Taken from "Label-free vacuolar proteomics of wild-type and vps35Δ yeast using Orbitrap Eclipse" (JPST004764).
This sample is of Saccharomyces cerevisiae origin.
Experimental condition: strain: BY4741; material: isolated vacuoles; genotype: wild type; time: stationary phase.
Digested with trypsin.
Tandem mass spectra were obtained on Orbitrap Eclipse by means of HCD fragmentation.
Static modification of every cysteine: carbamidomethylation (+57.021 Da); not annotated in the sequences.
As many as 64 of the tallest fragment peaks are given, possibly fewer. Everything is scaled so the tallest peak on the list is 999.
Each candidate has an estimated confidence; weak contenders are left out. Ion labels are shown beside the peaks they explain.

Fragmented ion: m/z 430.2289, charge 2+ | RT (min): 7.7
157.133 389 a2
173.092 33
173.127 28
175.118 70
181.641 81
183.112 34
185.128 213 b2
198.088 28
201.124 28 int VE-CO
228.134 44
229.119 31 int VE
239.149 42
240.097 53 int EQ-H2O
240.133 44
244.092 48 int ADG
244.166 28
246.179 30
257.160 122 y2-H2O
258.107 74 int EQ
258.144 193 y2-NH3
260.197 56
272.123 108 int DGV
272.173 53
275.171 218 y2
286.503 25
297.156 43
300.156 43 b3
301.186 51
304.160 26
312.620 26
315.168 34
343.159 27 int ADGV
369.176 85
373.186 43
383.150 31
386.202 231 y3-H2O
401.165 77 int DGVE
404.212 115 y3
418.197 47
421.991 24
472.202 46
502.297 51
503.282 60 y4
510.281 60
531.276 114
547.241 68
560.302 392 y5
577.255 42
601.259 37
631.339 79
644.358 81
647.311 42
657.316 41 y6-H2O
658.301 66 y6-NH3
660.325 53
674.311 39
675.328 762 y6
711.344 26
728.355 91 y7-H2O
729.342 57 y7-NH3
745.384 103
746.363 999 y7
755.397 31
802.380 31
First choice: IADGVEQK [very high, 99%]
Elemental formula: C36H62N10O14
Monoisotopic mass: 858.4447 Da
Mass error: -1.7 ppm
Intensity explained: 70%
Bonds covered: 6 of 7
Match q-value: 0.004
Source protein: Protein ZEO1 (ZEO1, Q08245)
Position in protein: 62-69
Precursor neutral mass: 858.443 Da
Residues whose order the peaks leave open: Q7-K8